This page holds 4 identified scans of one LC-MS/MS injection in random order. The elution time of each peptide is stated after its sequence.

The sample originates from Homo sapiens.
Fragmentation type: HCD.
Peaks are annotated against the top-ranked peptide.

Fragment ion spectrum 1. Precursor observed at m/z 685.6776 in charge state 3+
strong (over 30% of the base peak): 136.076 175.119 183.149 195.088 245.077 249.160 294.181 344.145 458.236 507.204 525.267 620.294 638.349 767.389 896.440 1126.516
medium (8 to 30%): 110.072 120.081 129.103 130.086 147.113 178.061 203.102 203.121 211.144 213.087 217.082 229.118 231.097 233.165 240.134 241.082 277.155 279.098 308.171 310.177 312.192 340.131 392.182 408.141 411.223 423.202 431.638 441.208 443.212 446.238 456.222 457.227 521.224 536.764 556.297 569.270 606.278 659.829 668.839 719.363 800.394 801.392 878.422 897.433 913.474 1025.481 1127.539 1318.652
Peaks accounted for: 129.103 -> y(1)-18, 130.086 -> y(1)-17, 136.076 -> imm Y, 147.113 -> y(1), 249.160 -> a(2), 277.155 -> b(2), 294.181 -> int(PLT-18), 310.177 -> y(2), 312.192 -> int(PLT), 344.145 -> int(DEV), 392.182 -> b(3), 408.141 -> int(YDE), 411.223 -> y(3), 443.212 -> int(DEVV), 521.224 -> b(4), 525.267 -> y(4), 620.294 -> b(5), 638.349 -> y(5), 659.829 -> y(11)-18(2+), 668.839 -> y(11)(2+), 719.363 -> b(6), 767.389 -> y(6), 878.422 -> y(7)-18, 896.440 -> y(7), 1025.481 -> y(8), 1318.652 -> y(11)-18
Best candidate: IYDEVVPLTEEEINTYK (near certain)
RT (min): 59.1

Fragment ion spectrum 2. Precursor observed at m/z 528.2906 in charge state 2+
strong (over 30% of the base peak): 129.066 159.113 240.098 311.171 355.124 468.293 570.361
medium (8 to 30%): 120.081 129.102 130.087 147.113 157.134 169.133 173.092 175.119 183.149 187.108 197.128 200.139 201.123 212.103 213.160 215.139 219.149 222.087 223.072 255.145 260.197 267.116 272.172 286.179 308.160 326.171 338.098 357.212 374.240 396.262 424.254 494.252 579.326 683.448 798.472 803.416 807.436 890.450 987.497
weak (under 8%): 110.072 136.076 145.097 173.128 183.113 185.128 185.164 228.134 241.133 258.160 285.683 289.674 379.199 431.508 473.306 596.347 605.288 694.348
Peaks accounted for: 129.102 -> y(1)-18, 130.087 -> y(1)-17, 147.113 -> y(1), 240.098 -> b(2)-18, 260.197 -> y(2), 285.683 -> y(5)(2+), 311.171 -> int(PVN), 326.171 -> int(DLP), 355.124 -> b(3)-18, 357.212 -> y(3)-17, 374.240 -> y(3), 424.254 -> int(LPVN), 473.306 -> y(4), 570.361 -> y(5), 683.448 -> y(6), 798.472 -> y(7)
Best candidate: EQDLPVNIK (near certain)
RT (min): 35.1

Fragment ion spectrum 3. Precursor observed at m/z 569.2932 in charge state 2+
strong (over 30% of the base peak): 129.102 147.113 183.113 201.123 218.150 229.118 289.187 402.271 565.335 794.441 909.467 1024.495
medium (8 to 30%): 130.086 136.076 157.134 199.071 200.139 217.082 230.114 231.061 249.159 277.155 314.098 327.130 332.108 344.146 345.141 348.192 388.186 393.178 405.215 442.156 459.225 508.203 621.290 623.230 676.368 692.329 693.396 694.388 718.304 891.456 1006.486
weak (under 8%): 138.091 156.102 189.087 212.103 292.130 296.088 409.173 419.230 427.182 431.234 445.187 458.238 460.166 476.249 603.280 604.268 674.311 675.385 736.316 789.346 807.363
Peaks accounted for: 129.102 -> y(1)-18, 130.086 -> y(1)-17, 136.076 -> imm Y, 147.113 -> y(1), 189.087 -> int(DT-28), 199.071 -> int(DT-18), 200.139 -> y(2)-18, 201.123 -> a(2), 212.103 -> int(TQ-18), 217.082 -> int(DT), 218.150 -> y(2), 229.118 -> b(2), 230.114 -> int(TQ), 231.061 -> int(DD), 249.159 -> int(YL-28), 277.155 -> int(YL), 289.187 -> y(3), 292.130 -> int(QY), 314.098 -> int(DDT-18), 327.130 -> int(DTQ-18), 332.108 -> int(DDT), 344.146 -> b(3), 345.141 -> int(DTQ), 348.192 -> int(YLA), 393.178 -> int(TQY), 402.271 -> y(4), 405.215 -> int(QYL), 419.230 -> int(YLAA), 427.182 -> b(4)-18, 460.166 -> int(DDTQ), 476.249 -> int(QYLA), 508.203 -> int(DTQY), 565.335 -> y(5), 676.368 -> y(6)-17, 693.396 -> y(6), 718.304 -> b(6)-18, 736.316 -> b(6), 794.441 -> y(7), 891.456 -> y(8)-18, 909.467 -> y(8), 1006.486 -> y(9)-18, 1024.495 -> y(9)
Best candidate: IDDTQYLAAK (near certain)
RT (min): 28.1

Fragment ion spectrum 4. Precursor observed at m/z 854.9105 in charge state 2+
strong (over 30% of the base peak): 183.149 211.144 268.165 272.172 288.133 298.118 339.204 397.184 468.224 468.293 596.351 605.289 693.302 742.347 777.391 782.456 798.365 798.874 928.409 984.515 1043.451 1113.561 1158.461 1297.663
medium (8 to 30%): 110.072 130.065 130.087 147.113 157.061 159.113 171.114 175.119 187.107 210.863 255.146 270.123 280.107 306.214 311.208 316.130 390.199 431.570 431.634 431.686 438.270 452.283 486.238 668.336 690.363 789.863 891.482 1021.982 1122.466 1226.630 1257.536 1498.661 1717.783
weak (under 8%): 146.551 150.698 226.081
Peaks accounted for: 110.072 -> imm H, 130.087 -> y(1)-17, 147.113 -> y(1), 183.149 -> a(2), 211.144 -> b(2), 268.165 -> int(PLG), 306.214 -> b(3)-18, 339.204 -> int(PLGA), 390.199 -> y(3), 438.270 -> int(PLGAV), 452.283 -> b(5), 605.289 -> y(5), 693.302 -> y(13)(2+), 742.347 -> y(6), 789.863 -> y(15)-17(2+), 798.365 -> y(15)(2+), 798.874 -> y(15)(2+) isotope, 928.409 -> y(8), 1043.451 -> y(9), 1158.461 -> y(10), 1257.536 -> y(11), 1498.661 -> y(14)
Best candidate: IPLGAVDDGEHSQNEK (near certain)
RT (min): 39.2